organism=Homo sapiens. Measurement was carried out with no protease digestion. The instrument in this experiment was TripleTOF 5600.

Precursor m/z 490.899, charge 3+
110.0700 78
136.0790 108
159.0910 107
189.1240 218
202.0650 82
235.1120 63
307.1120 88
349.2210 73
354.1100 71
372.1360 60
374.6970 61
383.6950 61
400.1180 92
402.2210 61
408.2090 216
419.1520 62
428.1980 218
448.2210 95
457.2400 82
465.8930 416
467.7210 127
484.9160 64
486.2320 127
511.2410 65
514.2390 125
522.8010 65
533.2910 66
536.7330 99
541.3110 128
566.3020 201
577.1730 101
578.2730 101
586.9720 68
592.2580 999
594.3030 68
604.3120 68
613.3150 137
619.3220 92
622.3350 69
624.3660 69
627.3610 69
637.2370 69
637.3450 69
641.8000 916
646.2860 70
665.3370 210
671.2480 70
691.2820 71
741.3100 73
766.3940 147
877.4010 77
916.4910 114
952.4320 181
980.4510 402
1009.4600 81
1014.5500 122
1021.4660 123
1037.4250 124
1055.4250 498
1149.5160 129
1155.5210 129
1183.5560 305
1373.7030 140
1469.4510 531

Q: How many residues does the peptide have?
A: Residues: 14.

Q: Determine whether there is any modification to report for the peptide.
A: No, there is none to report.

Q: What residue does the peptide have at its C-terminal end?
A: Glycine, written G.

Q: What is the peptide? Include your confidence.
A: RGGHWATEGCQVLG (confidence 0.99)

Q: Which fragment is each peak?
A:
b11^2: 592.2580
b12^2: 641.8000
b10: 1055.4250
y11-17: 1183.5560
y2: 189.1240
b4: 408.2090
b6: 665.3370
a5: 566.3020
b9: 952.4320
b7: 766.3940
b9-18^2: 467.7210
b10-18: 1037.4250
b3^2: 136.0790
W immonium: 159.0910
b8^2: 448.2210
H immonium: 110.0700
y9: 877.4010
b5: 594.3030
p-18^3: 484.9160
b7^2: 383.6950
b7-18^2: 374.6970